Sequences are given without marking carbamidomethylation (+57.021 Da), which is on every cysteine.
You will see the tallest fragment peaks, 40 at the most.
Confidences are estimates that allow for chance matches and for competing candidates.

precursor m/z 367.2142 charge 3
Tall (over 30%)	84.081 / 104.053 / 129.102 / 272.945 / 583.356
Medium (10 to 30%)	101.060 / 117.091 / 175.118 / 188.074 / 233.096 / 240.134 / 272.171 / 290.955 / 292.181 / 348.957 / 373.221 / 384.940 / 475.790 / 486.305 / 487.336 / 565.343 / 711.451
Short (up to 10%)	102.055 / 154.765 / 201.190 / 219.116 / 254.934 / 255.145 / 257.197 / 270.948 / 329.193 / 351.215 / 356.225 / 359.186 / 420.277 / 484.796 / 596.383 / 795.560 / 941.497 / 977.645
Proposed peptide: MEKKPLTPR (confidence 99%)
Modified residues: none | Chemical formula: C48H86N14O13S | Monoisotopic mass: 1098.6219 Da | Share of listed intensity explained: 55% | Protein match: ATP-dependent protease ATPase subunit HslU (hslU, A0ABM5LW89) | Taxon: Bacillus atrophaeus | Observed mass: 1098.621 Da | Order taken from the database: none
Fragment ions:
84.081 imm. K-NH3
102.055 imm. E
104.053 imm. M
175.118 y1
233.096 a2
255.145 y2-NH3
257.197 KK internal
272.171 y2
292.181 y5^2
356.225 y6^2
373.221 y3
420.277 y7^2
475.790 y8-H2O^2
484.796 y8^2
486.305 y4
565.343 y5-H2O
583.356 y5
711.451 y6

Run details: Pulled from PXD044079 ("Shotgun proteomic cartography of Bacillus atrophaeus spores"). Sample source (organism): Bacillus atrophaeus ATCC 9372. Sample details: strain: ATCC 9372; material: spores; extract: SDS-PAGE single band, trypsin digest. Protease for the digest: trypsin. The peptides were measured on Q Exactive HF.